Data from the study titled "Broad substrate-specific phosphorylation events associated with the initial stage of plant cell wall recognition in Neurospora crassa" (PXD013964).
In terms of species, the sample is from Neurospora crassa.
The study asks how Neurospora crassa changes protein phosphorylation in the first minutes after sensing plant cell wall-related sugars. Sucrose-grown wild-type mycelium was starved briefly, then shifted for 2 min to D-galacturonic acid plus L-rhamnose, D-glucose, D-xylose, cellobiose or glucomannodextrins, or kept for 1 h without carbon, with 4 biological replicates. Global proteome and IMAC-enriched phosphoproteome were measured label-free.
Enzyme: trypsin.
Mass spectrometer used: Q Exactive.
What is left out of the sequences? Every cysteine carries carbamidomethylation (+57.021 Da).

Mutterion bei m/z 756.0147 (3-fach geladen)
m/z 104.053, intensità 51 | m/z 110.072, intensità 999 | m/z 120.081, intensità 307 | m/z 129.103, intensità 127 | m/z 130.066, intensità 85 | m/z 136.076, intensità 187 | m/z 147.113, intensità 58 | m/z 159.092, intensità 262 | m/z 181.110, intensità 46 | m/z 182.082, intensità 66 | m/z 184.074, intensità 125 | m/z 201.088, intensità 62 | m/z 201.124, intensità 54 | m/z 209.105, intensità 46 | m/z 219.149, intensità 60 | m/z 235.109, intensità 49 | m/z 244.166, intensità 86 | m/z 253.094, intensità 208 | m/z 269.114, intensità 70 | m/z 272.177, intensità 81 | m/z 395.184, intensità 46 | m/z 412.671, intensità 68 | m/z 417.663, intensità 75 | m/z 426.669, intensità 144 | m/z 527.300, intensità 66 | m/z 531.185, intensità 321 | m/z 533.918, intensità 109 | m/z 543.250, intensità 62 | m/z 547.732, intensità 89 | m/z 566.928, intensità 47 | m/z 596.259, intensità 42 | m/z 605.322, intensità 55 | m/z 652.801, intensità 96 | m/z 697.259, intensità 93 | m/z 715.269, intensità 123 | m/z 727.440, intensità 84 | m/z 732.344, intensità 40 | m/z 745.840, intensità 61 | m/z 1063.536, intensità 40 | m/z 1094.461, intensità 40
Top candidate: HDYDPSHIEPLWHAWISY
Assignment confidence: very high
Monoisotopic mass: 2265.0280 Da
Matched intensity: 66%
Organism: Neurospora crassa
Residues whose order the peaks leave open: H1-D2, Y3-D4, P5-S6, I8-E9, H13-I16
Peaks accounted for: 110.07 imm H, 531.19 b4, 159.09 imm W, 253.09 b2, 136.08 imm Y, 426.67 b7^2, 715.27 b6, 652.80 b11^2, 697.26 b6-18, 547.73 b9^2, 417.66 b7-18^2, 269.11 y2, 182.08 y1, 745.84 b12^2, 605.32 int(PLWHA), 201.12 int(IS), 209.11 int(HA), 181.11 int(HA-28), 395.18 int(WHA), 596.26 b10^2, 1094.46 b9